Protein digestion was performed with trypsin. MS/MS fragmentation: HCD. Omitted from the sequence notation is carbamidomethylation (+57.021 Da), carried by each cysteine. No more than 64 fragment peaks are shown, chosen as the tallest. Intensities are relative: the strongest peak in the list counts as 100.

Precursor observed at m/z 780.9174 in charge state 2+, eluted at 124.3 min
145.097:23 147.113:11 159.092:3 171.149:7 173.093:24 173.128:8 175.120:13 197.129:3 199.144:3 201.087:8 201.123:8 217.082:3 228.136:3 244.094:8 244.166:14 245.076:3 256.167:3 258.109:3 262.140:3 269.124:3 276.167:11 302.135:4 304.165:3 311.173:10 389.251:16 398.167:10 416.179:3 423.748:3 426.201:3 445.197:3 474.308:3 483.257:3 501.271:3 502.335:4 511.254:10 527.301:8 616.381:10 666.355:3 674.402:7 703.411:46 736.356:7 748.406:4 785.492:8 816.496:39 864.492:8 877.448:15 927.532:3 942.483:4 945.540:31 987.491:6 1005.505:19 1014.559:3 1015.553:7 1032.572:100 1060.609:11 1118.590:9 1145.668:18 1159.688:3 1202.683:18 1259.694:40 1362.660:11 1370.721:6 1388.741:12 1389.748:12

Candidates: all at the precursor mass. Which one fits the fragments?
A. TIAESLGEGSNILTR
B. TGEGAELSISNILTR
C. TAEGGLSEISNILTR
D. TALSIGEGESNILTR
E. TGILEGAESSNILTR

Select C (TAEGGLSEISNILTR). b and y ions that find a matching peak: 6 for A, 9 for B, 15 for C, 8 for D and 6 for E.

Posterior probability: 99%
Fragment assignments: a2 = 145.097, b2 = 173.093, internal LS-CO = 173.128, y1 = 175.120, internal AE = 201.087, internal LS = 201.123, internal SE = 217.082, internal NI = 228.136, internal EGG = 244.094, internal AEG = 258.109, y2 = 276.167, b3 = 302.135, y3 = 389.251, b5-H2O = 398.167, b5 = 416.179, y4 = 502.335, b6-H2O = 511.254, y5 = 616.381, y6 = 703.411, y7 = 816.496, y8-H2O = 927.532, y8 = 945.540, y9-H2O = 1014.559, y9-NH3 = 1015.553, y9 = 1032.572, y11 = 1202.683, y12 = 1259.694, y13-H2O = 1370.721, y13 = 1388.741, y13 13C = 1389.748